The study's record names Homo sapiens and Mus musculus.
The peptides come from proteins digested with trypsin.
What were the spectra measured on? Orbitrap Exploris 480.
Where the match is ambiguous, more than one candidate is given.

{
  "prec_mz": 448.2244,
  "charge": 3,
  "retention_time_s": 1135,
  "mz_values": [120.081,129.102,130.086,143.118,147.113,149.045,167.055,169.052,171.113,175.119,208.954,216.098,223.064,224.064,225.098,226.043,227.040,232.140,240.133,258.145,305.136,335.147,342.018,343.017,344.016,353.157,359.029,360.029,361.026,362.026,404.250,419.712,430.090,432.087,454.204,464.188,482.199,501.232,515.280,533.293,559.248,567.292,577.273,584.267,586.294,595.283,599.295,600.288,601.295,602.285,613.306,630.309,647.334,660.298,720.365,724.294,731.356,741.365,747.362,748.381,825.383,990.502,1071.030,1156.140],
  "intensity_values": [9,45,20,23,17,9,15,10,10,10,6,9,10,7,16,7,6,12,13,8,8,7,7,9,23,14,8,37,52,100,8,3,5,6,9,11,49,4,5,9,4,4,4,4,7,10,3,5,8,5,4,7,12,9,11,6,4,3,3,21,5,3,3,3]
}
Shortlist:
- HSQELTNEKEK: 0.99
Precursor mass error: -0.8 ppm
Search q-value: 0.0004
Protein: Spindle assembly abnormal protein 6 homolog (SASS6, Q6UVJ0)
Taxon: Homo sapiens
Measured neutral mass: 1341.651 Da
Stretches of unproven order: H1-S2, K9-E10
Ion assignments: y1 (147.113) | y3 (404.250) | y4 (533.293) | y5 (647.334) | y6 (748.381) | y8 (990.502) | b2 (225.098) | b3 (353.157) | b4 (482.199) | b5 (595.283) | y1-H2O (129.102) | y1-NH3 (130.086) | y2-H2O (258.145) | y4-H2O (515.280) | y5-NH3 (630.309) | y6-NH3 (731.356) | b3-H2O (335.147) | b4-H2O (464.188) | b5-H2O (577.273) | a4 (454.204) | a5 (567.292) | int NEKE (501.232)